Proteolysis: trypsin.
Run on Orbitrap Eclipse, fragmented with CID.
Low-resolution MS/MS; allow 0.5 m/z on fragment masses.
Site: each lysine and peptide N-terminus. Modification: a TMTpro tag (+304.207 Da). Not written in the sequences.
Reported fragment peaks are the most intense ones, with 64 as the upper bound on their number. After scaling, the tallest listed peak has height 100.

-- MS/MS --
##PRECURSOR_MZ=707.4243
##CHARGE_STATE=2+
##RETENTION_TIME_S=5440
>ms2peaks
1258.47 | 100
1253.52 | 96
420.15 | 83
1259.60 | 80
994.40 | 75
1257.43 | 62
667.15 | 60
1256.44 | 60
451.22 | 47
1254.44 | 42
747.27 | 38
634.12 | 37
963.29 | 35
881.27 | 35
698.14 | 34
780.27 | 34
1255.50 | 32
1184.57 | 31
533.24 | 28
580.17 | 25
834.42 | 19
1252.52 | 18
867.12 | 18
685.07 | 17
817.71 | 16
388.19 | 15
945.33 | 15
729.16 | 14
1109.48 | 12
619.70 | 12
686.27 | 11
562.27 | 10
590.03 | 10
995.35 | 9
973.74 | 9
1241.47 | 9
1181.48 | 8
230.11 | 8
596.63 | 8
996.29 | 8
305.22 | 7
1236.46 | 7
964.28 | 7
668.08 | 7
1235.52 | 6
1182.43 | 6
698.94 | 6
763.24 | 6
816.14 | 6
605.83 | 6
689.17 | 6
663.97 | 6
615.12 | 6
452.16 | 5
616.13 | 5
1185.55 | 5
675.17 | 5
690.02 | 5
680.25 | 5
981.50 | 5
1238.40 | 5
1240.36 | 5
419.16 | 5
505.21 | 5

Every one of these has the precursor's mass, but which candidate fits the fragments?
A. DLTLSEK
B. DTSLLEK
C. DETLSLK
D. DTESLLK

Option: A; peptide: DLTLSEK. Ion types: b and y; matched: 12 for A, 6 for B, 5 for C and 4 for D.

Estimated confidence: 99%
Ion assignments: b1 at 420.15, y1 at 451.22, y1 isotope at 452.16, a2 at 505.21, b2 at 533.24, y2-H2O at 562.27, y2 at 580.17, b3 at 634.12, y3 at 667.15, y3 isotope at 668.08, p-H2O 2+ at 698.14, b4-H2O at 729.16, b4 at 747.27, y4-NH3 at 763.24, y4 at 780.27, b5-H2O at 816.14, b5 at 834.42, y5 at 881.27, b6-H2O at 945.33, b6 at 963.29, b6 isotope at 964.28, y6 at 994.40, y6 isotope at 995.35